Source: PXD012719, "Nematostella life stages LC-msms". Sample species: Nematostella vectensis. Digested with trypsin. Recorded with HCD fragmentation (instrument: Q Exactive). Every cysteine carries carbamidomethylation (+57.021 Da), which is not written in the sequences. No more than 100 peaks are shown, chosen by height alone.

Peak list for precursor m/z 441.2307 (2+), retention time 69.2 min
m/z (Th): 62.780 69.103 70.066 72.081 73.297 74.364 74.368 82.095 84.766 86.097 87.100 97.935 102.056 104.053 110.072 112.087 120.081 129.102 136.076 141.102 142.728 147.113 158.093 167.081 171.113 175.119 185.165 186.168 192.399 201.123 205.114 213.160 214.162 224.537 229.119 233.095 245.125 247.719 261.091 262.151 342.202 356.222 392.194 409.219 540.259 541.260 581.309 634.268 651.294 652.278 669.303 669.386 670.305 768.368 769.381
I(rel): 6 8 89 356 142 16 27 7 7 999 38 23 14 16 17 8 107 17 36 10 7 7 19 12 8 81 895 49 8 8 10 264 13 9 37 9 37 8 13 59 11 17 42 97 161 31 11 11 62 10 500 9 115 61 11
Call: LVEMFSR (confidence 98%)
PTMs: none | Share of listed intensity explained: 89% | Measured neutral mass: 880.447 Da | Residues the ladder does not order: none
Peak identities: 175.119 -> y1 +R | 262.151 -> y2 +S | 409.219 -> y3 +F | 540.259 -> y4 +M | 669.303 -> y5 +E | 768.368 -> y6 +V | 213.160 -> b2 +LV | 342.202 -> b3 +E | 158.093 -> y1-NH3 | 245.125 -> y2-NH3 | 392.194 -> y3-NH3 | 651.294 -> y5-H2O | 652.278 -> y5-NH3 | 185.165 -> a2 | 201.123 -> internal-VE-CO | 229.119 -> internal-VE | 233.095 -> internal-EM-CO | 261.091 -> internal-EM | 72.081 -> imm V | 86.097 -> imm L/I | 102.056 -> imm E | 104.053 -> imm M | 112.087 -> imm R-NH3 | 120.081 -> imm F | 87.100 -> imm L/I M+1 | 186.168 -> a2 M+1 | 214.162 -> b2 M+1 | 541.260 -> y4 M+1 | 670.305 -> y5 M+1